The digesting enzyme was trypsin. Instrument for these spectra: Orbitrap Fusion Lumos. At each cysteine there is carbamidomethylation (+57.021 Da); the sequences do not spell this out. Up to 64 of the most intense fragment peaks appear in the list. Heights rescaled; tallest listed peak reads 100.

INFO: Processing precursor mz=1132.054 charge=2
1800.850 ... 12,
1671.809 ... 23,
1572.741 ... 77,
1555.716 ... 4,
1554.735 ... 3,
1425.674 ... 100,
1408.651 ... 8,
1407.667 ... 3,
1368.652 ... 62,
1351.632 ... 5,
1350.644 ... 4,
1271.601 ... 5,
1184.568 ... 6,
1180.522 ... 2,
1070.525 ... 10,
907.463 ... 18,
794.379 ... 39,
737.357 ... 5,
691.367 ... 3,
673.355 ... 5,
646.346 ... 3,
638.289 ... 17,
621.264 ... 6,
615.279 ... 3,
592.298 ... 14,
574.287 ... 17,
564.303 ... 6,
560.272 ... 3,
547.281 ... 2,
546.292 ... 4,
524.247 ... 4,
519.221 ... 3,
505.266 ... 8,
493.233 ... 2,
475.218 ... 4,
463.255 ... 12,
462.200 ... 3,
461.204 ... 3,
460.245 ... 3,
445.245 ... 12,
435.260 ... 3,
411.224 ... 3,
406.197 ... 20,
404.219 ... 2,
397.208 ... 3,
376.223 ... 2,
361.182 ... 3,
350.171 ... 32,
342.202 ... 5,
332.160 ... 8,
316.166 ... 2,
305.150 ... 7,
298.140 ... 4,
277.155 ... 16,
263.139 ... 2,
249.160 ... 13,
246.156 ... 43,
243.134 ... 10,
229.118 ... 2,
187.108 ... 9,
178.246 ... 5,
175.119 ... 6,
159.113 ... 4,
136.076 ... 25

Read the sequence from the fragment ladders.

For precursor m/z 1132.054 and charge 2+: neutral mass 2262.093 Da.

y ladder as read from the C-terminus, with water plus a proton (19.018) as the base:
y1 175.119: +156.101 = R
y2 246.156: +71.037 = A
y3 361.182: +115.026 = D
y4 524.247: +163.065 = Y
y5 638.289: +114.042 = N
y6 737.357: +99.068 = V
y7 794.379: +57.022 = G
y8 907.463: +113.084 = L/I
y9 1070.525: +163.062 = Y
y10 1184.568: +114.043 = N
y11 1271.601: +87.033 = S
y12 1368.652: +97.051 = P
y13 1425.674: +57.022 = G
y14 1572.741: +147.067 = F
y15 1671.809: +99.068 = V
y16 1800.850: +129.041 = E
Subtracting the last y ion from MH+: 462.25 = a gap of unknown composition

b ladder as read from the N-terminus, with a proton (1.007) as the base:
b2 187.108: +186.101 = a mass that would fit S + V
b3 350.171: +163.063 = Y
b4 463.255: +113.084 = L/I
b5 592.298: +129.043 = E
b6 691.367: +99.069 = V

Sequence with mass gaps: (186.101 Da)YLEVFGPSNYLGVNYDAR. L = Leu or Ile.

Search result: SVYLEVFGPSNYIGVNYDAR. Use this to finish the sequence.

The gap of 186.101 is SV, calculated 186.100.
Total: 2262.096 Da calculated, 2262.093 Da from the precursor.

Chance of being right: 99%
Marked peaks:
1425.674 y13
1572.741 y14
1368.652 y12
246.156 y2
794.379 y7
350.171 b3
136.076 immonium Y
1671.809 y15
406.197 int. YLE
907.463 y8
574.287 b5-H2O
638.289 y5
277.155 int. YL
592.298 b5
249.160 int. YL-CO
445.245 b4-H2O
1800.850 y16
463.255 b4
1070.525 y9
243.134 int. LE
187.108 b2
332.160 b3-H2O
505.266 int. VYLE
1408.651 y13-NH3
621.264 y5-NH3
1184.568 y10
175.119 y1
564.303 a5
737.357 y6
342.202 int. LEV
1271.601 y11
1351.632 y12-NH3
673.355 b6-H2O
1555.716 y14-NH3
524.247 y4
1350.644 y12-H2O
159.113 a2
361.182 y3
435.260 a4
1554.735 y14-H2O
691.367 b6
1407.667 y13-H2O
462.200 int. PSNY
263.139 int. VY
376.223 int. VYL
229.118 int. EV